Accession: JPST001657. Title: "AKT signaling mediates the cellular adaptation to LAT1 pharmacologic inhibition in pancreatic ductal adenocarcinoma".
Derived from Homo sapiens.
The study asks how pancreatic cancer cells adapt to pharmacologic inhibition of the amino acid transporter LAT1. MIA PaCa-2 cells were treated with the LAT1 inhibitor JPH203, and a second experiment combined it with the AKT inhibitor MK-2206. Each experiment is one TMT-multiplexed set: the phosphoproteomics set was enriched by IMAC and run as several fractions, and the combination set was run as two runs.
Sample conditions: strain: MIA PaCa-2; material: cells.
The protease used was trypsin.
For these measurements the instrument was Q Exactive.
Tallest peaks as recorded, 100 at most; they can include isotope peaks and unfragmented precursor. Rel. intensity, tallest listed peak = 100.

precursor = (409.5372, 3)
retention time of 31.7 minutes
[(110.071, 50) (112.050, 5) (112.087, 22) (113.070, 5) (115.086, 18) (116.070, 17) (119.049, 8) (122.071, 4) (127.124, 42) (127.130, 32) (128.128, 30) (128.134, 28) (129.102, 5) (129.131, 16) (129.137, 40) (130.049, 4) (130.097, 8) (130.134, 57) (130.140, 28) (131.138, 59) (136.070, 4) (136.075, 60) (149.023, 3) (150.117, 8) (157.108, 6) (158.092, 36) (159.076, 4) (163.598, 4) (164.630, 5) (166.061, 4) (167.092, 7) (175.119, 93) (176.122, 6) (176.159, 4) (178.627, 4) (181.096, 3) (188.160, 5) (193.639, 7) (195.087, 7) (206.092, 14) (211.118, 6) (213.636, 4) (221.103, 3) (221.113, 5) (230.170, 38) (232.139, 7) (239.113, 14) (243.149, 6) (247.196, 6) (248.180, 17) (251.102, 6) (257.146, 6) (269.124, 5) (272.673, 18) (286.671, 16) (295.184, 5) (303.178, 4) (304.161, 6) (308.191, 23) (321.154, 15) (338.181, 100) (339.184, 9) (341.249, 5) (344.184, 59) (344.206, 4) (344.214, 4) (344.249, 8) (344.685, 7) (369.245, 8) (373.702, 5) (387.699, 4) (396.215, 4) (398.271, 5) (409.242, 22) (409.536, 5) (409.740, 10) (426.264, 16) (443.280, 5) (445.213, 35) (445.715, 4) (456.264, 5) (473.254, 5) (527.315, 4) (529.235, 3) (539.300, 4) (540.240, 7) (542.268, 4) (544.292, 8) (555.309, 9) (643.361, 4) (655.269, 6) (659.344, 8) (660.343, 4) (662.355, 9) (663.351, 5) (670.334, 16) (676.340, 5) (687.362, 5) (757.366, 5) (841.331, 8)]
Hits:
* (tmt)-RGEDSDYR (prob. 99%)
Monoisotopic mass: 1225.5890 Da | Mass error: +0.6 ppm | Explained intensity: 65% | Bonds covered: 6 of 7 | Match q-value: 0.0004 | Organism: Homo sapiens
Explained peaks: [(175.119, "y1+"), (338.181, "y2+"), (540.240, "y4+"), (655.269, "y5+"), (841.331, "y7+"), (193.639, "b1++"), (286.671, "b3++"), (687.362, "b4+"), (344.184, "b4++"), (387.699, "b5++"), (445.213, "b6++"), (157.108, "y1-H2O+"), (158.092, "y1-NH3+"), (321.154, "y2-NH3+"), (426.264, "b2-NH3+"), (213.636, "b2-NH3++"), (555.309, "b3-NH3+"), (670.334, "b4-NH3+"), (757.366, "b5-NH3+"), (409.536, "precursor+++"), (112.087, "immonium R-NH3"), (136.075, "immonium Y"), (230.170, "tag ion"), (127.124, "reporter"), (127.130, "reporter"), (128.128, "reporter"), (128.134, "reporter"), (129.131, "reporter"), (129.137, "reporter"), (130.134, "reporter"), (130.140, "reporter"), (131.138, "reporter"), (176.122, "y1+ M+1"), (339.184, "y2+ M+1"), (445.715, "b6++ M+1")]